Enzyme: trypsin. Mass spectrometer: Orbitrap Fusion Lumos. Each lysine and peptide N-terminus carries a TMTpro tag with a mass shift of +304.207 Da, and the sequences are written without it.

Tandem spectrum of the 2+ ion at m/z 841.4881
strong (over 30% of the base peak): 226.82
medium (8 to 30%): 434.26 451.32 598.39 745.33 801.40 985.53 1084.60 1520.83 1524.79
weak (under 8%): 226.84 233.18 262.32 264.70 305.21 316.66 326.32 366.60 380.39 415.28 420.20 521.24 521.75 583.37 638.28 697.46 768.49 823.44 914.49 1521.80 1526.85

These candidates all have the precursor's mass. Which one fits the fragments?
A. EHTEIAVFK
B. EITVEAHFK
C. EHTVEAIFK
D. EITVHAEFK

EHTEIAVFK, option A. Match counts for b and y ions: 9 for A, 4 for B, 4 for C and 4 for D.

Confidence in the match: almost certain, 99%
Peak identities: y1 at 451.32 | y2 at 598.39 | y3 at 697.46 | y4 at 768.49 | b1 at 434.26 | b4 at 801.40 | b5 at 914.49 | b6 at 985.53 | b7 at 1084.60 | tag ion at 305.21